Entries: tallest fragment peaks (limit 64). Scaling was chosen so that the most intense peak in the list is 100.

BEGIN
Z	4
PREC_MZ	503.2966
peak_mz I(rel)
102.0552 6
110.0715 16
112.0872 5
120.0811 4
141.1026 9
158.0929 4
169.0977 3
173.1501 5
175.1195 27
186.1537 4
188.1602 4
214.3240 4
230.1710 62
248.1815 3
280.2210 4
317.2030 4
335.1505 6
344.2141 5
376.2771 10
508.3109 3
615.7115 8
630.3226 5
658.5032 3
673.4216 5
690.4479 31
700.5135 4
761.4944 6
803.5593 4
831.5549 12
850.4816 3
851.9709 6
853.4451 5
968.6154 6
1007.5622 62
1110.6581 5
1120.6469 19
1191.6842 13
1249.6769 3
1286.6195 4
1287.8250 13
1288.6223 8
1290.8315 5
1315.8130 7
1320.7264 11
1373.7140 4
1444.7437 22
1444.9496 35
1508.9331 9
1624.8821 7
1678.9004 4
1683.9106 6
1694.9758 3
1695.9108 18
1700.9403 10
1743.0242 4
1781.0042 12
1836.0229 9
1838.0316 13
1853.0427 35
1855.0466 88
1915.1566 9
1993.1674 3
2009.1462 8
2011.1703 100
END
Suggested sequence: [TMT6plex]-SSK[TMT6plex]MDLAESAK[TMT6plex]R
Conf.: 99%
Modified residues: a TMT 6/10/11-plex tag on the N-terminus, a TMT 6/10/11-plex tag on K3 and a TMT 6/10/11-plex tag on K11
Theoretical neutral mass: 2009.1548 Da
Explained intensity: 31%
Bond coverage: 7 of 11
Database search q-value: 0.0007
Protein match: Elongator complex protein 4 (ELP4, Q96EB1)
Location: 396-407
Taxon: Homo sapiens
Neutral mass: 2009.157 Da
Order not shown by the fragments: S2-K3, M4-D5, S9-K11
Interpreted peaks: y(1) (175.1195) | y(4) (690.4479) | y(9) (1249.6769) | b(1) (317.2030) | b(3) (761.4944) | b(5) (1007.5622) | b(6) (1120.6469) | b(7) (1191.6842) | b(8) (1320.7264) | y(1)-NH3 (158.0929) | y(4)-NH3 (673.4216) | imm E (102.0552) | imm R-NH3 (112.0872) | tag ion (230.1710)

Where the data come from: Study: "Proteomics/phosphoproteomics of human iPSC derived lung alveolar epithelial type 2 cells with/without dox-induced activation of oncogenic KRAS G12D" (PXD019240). Organism: Homo sapiens. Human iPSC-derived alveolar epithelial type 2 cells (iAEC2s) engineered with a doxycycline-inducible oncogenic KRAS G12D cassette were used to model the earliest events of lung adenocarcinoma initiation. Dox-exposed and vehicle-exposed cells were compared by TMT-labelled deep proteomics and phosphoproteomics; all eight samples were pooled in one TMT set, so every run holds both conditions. Experimental condition: strain: iPSC line with NKX2-1 GFP and SFTPC tdTomato reporters; material: iPSC-derived alveolar epithelial type 2 cells; genotype: doxycycline-inducible KRAS G12D in AAVS1; extract: whole proteome; tmt mix: doxycycline vs vehicle. Digestion of the proteins employed trypsin. Spectra were acquired on Q Exactive HF-X. Multiply charged fragments may be listed at their singly charged m/z, since the data were charge-deconvoluted.